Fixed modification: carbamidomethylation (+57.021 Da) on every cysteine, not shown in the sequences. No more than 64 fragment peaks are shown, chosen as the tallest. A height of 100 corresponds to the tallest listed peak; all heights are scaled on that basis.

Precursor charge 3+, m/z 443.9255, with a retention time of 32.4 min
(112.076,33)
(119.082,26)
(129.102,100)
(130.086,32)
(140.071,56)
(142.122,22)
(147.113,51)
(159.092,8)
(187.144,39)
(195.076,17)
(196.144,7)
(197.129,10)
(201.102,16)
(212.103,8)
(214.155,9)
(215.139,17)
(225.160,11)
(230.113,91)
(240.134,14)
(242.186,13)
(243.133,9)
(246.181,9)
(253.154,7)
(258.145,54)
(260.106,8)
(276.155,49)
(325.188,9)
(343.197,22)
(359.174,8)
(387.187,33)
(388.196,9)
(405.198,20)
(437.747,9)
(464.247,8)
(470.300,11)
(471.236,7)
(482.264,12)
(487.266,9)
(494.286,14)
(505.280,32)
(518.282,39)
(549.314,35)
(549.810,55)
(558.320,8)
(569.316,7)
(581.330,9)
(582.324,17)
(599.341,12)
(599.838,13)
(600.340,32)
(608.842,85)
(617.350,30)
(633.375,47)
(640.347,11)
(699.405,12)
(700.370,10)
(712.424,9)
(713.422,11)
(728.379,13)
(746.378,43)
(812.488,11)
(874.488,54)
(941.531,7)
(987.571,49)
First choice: ITQLKEVLEEK [very high]
Elemental formula: C59H104N14O20 | Mass error: -0.3 ppm | Measured neutral mass: 1328.755 Da
Labelled peaks:
129.10  y1-H2O
130.09  y1-NH3
147.11  y1
187.14  a2
197.13  b2-H2O
212.10  int. TQ-H2O
215.14  b2
230.11  int. TQ
242.19  int. LK
243.13  int. LE
258.15  y2-H2O
276.16  y2
325.19  b3-H2O
343.20  b3
387.19  y3-H2O
405.20  y3
437.75  y7++
470.30  int. LKEV
494.29  y8++
518.28  y4
549.31  y9-H2O++
549.81  y9-NH3++
558.32  y9++
599.34  y5-H2O
599.84  y10-H2O++
608.84  y10++
617.35  y5
713.42  b6
728.38  y6-H2O
812.49  b7
874.49  y7
987.57  y8

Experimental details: Experimental condition: run type: standard. Ion dissociation was performed by HCD. The sample consists of synthetic peptides.